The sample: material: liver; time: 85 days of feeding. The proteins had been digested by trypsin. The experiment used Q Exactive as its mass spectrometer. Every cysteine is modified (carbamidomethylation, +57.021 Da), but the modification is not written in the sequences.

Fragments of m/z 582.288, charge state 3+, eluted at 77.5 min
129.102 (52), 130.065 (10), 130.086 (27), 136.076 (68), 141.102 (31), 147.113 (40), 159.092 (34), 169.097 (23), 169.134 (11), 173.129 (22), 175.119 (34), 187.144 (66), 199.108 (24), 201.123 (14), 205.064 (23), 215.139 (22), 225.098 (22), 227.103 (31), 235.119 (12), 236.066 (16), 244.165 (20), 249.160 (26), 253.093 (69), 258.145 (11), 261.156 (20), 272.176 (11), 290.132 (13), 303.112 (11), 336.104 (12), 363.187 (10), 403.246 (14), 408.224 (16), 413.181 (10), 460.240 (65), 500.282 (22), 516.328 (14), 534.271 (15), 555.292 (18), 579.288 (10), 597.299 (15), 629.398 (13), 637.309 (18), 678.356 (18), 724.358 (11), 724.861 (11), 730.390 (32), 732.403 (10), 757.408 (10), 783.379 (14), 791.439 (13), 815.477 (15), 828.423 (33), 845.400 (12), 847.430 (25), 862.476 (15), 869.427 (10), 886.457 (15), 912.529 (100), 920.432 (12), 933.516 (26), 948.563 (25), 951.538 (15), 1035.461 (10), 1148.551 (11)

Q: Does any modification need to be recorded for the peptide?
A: None to report.

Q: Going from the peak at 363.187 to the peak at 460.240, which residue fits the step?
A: Observed difference: 97.053. Matching residue: proline (P). Residue mass: 97.053.

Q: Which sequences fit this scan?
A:
  APEWLLDHWHPSEK, 0.99

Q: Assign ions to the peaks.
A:
- 147.113: y1+ +K
- 363.187: y3+ +SE
- 460.240: y4+ +P
- 783.379: y6+ +WH
- 920.432: y7+ +H
- 1035.461: y8+ +D
- 724.358: y11++ +WLL
- 169.097: b2+ +AP
- 597.299: b5+ +EWL
- 1148.551: b9+
- 129.102: y1-H2O+
- 130.086: y1-NH3+
- 258.145: y2-H2O+
- 579.288: b5-H2O+
- 141.102: a2+
- 413.181: internal-PEW
- 159.092: immonium W
- 724.861: y11++ 13C

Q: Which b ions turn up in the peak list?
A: b2, b5 and b9.

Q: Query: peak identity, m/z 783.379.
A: m/z 783.379, ion y6+, the last 6 residues (WHPSEK), charge 1+.

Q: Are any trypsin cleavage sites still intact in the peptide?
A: None present.

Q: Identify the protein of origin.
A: NADH dehydrogenase [ubiquinone] 1 beta subcomplex subunit 9 (ndufb9, A0A8C4NWD4), residues 95 to 108.